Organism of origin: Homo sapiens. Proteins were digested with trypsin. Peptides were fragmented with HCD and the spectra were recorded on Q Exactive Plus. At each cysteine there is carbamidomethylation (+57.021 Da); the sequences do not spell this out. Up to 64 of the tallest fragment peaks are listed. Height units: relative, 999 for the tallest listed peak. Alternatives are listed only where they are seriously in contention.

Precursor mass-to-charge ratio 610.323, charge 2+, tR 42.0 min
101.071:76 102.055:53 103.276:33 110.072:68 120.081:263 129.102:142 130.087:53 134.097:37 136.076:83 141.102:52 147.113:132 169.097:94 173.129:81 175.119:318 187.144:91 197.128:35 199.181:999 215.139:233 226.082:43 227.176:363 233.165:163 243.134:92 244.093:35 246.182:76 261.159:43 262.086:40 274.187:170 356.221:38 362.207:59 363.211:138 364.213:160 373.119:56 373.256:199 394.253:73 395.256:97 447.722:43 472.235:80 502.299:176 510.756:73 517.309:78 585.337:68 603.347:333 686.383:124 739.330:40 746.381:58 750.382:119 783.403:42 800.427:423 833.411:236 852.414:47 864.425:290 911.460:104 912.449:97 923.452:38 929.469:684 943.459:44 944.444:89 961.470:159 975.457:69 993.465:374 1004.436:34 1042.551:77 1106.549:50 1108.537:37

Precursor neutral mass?
Taking the proton mass 1.00728 off the m/z and then multiplying by 2 gives 1218.631 Da.

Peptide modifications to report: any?
Yes, specifically oxidation on M5.

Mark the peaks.
  175.119 y1 +R
  274.187 y2 +V
  373.256 y3 +V
  502.299 y4 +E
  603.347 y5 +T
  750.382 y6 +M[+15.9949]
  864.425 y7 +N
  993.465 y8 +E
  1106.549 y9 +L
  227.176 b2 +LL
  356.221 b3 +E
  585.337 y5-H2O
  686.383 y6-CH4SO
  800.427 y7-CH4SO
  929.469 y8-CH4SO
  975.457 y8-H2O
  1042.551 y9-CH4SO
  199.181 a2
  215.139 int. LE-CO
  226.082 int. EN-H2O
  243.134 int. LE
  244.093 int. EN
  262.086 int. NM[+15.9949]
  102.055 immonium E

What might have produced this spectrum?
LLENM[+15.9949]TEVVR [0.99]
Probably co-isolated: LFQSNDQTLR (2+, m/z 611.32): b2 261.159, y4 517.309, y6 746.381, y7 833.411, y8 961.470, y9 1108.537